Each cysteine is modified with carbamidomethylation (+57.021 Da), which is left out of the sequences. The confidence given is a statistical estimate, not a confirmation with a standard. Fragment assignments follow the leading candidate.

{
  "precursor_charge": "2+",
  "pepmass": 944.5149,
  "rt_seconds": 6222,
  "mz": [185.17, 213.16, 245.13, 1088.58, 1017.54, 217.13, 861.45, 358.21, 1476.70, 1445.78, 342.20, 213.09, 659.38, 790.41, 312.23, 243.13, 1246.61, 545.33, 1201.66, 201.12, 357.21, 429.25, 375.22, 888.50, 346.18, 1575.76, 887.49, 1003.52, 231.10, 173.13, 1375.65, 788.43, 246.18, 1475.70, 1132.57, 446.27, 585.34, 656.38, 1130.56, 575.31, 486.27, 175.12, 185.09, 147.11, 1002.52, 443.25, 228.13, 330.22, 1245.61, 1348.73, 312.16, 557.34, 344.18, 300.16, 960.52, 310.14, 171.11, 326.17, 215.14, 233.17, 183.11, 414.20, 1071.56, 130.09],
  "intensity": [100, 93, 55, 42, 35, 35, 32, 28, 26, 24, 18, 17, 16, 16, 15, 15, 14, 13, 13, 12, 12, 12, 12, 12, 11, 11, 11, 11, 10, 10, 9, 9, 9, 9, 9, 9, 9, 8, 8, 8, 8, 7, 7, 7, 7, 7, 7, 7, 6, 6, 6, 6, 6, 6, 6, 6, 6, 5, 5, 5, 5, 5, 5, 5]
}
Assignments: 130.09 y1-17, 147.11 y1, 171.11 int. VA, 185.17 a2, 213.09 int. ET-18, 213.16 b2, 215.14 int. IE-28, 217.13 int. PF-28, 228.13 int. AGV, 231.10 int. ET, 243.13 int. IE, 245.13 int. PF, 246.18 y2, 300.16 int. GIE, 326.17 int. IET-18, 342.20 b3, 344.18 int. IET, 346.18 int. TPF, 357.21 y3-18, 358.21 int. PFI, 375.22 y3, 414.20 int. NGIE, 429.25 int. PFIA, 443.25 b4, 486.27 int. PFIAG, 545.33 y5, 585.34 int. PFIAGV, 659.38 y6, 790.41 y7, 861.45 y8, 960.52 y9, 1017.54 y10, 1071.56 y11-17, 1088.58 y11, 1201.66 y12, 1348.73 y13, 1445.78 y14
Candidate peptides:
  VIETPFIAGVAMNGIEVK (prob. 0.99)
Formula: C86H142N20O25S; Mass error: -1.2 ppm; Intensity explained: 74%; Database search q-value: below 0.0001; Protein: Flotillin-like protein FloA (floA, Q99TS3); Residues: 130-147
Apparently also in the isolation window: VLVVTENEDVNVELSAR, 2+, precursor 943.50. Ions: 175.12 y1, 312.23 b3, 446.27 y4, 575.31 y5, 788.43 y7, 887.49 y8, 1002.52 y9, 1245.61 y11, 1475.70 y13

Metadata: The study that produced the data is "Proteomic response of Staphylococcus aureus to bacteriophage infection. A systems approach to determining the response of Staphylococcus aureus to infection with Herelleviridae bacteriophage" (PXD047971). The sample was prepared from Staphylococcus aureus. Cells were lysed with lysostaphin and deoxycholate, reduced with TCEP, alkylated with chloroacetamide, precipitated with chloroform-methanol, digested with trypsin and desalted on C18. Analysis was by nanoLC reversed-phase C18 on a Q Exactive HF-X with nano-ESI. Recorded for this sample: strain: SA191REV (sequence type 239); material: cells; medium: LB. Cleavage enzyme: trypsin.